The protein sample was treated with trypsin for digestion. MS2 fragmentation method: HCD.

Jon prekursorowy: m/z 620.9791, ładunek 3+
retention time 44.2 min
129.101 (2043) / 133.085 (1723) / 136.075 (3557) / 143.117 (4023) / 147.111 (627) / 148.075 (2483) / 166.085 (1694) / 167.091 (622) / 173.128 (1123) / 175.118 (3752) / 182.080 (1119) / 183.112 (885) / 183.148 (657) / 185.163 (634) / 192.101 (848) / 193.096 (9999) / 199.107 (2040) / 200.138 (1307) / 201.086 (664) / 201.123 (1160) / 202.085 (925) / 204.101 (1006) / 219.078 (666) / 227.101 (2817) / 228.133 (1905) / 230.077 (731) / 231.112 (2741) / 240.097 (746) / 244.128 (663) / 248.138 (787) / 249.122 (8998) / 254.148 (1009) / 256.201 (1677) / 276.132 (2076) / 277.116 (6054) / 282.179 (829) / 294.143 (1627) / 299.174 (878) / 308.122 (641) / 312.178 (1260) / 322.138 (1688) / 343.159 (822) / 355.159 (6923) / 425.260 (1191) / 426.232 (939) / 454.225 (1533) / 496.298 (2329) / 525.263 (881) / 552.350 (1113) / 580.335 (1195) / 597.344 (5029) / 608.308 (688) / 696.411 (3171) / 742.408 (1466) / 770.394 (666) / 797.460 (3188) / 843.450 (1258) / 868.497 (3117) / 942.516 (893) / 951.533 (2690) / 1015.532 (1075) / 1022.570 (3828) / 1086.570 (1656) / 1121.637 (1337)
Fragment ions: 136.075: imm Y, 175.118: y1, 193.096: a1, 294.143: a2, 299.174: y5^2, 312.178: y2, 322.138: b2, 355.159: int(PEQ), 425.260: y3, 454.225: int(PEQV), 496.298: y4, 525.263: int(PEQVA), 597.344: y5, 696.411: y6, 770.394: y14^2, 797.460: y7, 868.497: y8, 951.533: y9-CH4SO, 1015.532: y9, 1022.570: y10-CH4SO, 1086.570: y10, 1121.637: y11-CH4SO
Ranked matches:
1. (cam)-YTPEQVAM(ox)ATVTALHR | 70%